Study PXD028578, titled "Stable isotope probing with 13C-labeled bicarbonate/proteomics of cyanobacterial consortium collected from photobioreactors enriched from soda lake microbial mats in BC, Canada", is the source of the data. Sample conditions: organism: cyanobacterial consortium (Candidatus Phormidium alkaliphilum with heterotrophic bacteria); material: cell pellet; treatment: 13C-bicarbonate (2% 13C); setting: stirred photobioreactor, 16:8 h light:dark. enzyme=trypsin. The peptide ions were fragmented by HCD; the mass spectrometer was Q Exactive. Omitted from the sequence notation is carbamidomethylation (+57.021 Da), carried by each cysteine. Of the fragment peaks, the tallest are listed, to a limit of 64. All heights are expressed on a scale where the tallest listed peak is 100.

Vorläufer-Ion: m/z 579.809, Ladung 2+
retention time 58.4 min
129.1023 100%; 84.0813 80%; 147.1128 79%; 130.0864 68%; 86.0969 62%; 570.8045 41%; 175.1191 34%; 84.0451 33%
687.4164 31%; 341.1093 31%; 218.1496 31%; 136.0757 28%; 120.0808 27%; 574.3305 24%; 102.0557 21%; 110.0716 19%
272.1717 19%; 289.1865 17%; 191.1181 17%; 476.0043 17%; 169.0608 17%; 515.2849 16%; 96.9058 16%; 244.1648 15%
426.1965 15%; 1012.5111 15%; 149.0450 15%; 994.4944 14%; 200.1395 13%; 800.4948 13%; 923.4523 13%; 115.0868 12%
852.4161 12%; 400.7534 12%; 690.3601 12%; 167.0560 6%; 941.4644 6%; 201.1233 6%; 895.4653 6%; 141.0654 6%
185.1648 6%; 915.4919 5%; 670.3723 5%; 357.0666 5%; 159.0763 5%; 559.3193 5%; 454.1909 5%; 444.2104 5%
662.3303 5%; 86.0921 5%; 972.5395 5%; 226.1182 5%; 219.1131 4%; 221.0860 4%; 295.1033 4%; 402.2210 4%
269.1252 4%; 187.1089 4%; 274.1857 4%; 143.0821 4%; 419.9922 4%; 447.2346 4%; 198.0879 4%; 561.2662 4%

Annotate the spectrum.
147.1128 y_1+ +K | 218.1496 y_2+ +A | 289.1865 y_3+ +A | 574.3305 y_5+ +RE | 687.4164 y_6+ +I | 800.4948 y_7+ +I | 400.7534 y_7++ | 972.5395 y_9+ +GD | 515.2849 y_10++ +G | 941.4644 b_9+ | 1012.5111 b_10+ +A | 129.1023 y_1-H2O+ | 130.0864 y_1-NH3+ | 200.1395 y_2-H2O+ | 201.1233 y_2-NH3+ | 169.0608 b_2-H2O+ | 341.1093 b_4-H2O+ | 454.1909 b_5-H2O+ | 852.4161 b_8-H2O+ | 923.4523 b_9-H2O+ | 994.4944 b_10-H2O+ | 102.0557 a_1+ | 159.0763 a_2+ | 570.8045 prec-H2O++ | 115.0868 int. AA-CO | 143.0821 int. AA | 84.0451 imm E-H2O | 84.0813 imm K-NH3 | 86.0969 imm L/I

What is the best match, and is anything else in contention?
EGGDIIREAAK (prob. 0.99)

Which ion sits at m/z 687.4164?
At m/z 687.4164: y_6+, corresponding to the last 6 residues (IREAAK), charge 1+.

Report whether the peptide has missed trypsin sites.
1 in total, after R7.

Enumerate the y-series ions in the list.
y1, y2, y3, y5, y6, y7, y9 and y10.

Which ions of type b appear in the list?
b9 and b10.